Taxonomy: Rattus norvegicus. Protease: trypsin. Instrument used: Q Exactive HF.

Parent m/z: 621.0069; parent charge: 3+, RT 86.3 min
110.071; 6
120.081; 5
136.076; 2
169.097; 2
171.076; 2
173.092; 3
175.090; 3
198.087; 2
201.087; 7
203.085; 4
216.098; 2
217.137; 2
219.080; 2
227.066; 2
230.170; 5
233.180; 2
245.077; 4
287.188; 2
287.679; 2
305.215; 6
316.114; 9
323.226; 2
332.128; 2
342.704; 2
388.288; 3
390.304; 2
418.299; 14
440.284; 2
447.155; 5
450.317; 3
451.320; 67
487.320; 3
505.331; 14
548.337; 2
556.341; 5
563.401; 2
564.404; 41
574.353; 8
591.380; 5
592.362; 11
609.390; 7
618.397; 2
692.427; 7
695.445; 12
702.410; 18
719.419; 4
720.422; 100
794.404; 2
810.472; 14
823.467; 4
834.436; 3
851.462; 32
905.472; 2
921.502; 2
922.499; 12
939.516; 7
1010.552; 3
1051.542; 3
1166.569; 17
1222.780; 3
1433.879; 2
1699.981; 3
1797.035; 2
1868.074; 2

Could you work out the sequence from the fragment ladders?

The neutral mass calculated from the precursor m/z 621.0069 and charge 3+ is 1859.999 Da.

For the y series, read from the C-terminus and start from water plus a proton (19.018):
y1 451.320: +432.302 = K(+304.21)
y2 564.404: +113.084 = L/I
y3 695.445: +131.041 = M
y4 810.472: +115.027 = D
y5 939.516: +129.044 = E
y6 1010.552: +71.036 = A
Gap from the last y ion to MH+: 850.45 = a gap of unknown composition

For the b series, read from the N-terminus and start from a proton (1.007):
b1 418.299: +417.292 = L/I with the terminal +304.21
b2 505.331: +87.032 = S
b3 592.362: +87.031 = S
b4 720.422: +128.060 = Q
b5 851.462: +131.040 = M
b6 922.499: +71.037 = A
b7 1051.542: +129.043 = E
b8 1166.569: +115.027 = D
Difference between MH+ less water and the last b ion: 676.43 = a gap of unknown composition

The matching peptide is (tmtpro)-LSSQMAEDMLK(tmtpro); 1859.998 Da is its calculated mass. The ladders do not distinguish L from I.

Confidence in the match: confident, 99%
Peak assignments: 173.092: int AE-CO | 175.090: int MA-CO | 198.087: int SQ-H2O | 201.087: int AE | 203.085: int MA | 216.098: int SQ | 227.066: int ED-H2O | 245.077: int ED | 305.215: cleaved tag | 316.114: int AED | 332.128: int MAE | 390.304: a1 | 418.299: b1 | 447.155: int MAED | 451.320: y1 | 487.320: b2-H2O | 505.331: b2 | 564.404: y2 | 574.353: b3-H2O | 592.362: b3 | 692.427: a4 | 695.445: y3 | 702.410: b4-H2O | 720.422: b4 | 810.472: y4 | 823.467: a5 | 834.436: b5-NH3 | 851.462: b5 | 905.472: b6-NH3 | 921.502: y5-H2O | 922.499: b6 | 939.516: y5 | 1010.552: y6 | 1051.542: b7 | 1166.569: b8